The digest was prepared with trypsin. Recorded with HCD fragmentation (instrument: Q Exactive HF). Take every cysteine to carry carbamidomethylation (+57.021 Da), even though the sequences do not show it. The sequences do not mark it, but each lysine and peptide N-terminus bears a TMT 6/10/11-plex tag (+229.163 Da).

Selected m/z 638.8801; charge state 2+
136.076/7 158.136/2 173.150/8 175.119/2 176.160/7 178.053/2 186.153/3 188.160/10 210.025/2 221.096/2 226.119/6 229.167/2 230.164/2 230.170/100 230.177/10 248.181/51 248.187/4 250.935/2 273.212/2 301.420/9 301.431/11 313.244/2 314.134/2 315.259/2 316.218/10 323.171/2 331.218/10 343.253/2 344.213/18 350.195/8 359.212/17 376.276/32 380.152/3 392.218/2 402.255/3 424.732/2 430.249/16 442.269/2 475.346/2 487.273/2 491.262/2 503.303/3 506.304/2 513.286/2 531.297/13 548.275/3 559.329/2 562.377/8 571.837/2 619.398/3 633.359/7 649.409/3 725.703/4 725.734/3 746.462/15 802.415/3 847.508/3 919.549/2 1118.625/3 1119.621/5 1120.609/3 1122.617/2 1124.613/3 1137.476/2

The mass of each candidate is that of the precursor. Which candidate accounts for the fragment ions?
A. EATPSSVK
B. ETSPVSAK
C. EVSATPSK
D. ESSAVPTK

A, sequence EATPSSVK.

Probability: 99%
Ion assignments:
376.276 → y1
475.346 → y2
562.377 → y3
649.409 → y4
746.462 → y5
847.508 → y6
359.212 → b1
430.249 → b2
531.297 → b3
802.415 → b6
513.286 → b3-H2O
331.218 → a1
402.255 → a2
503.303 → a3
230.170 → whole tag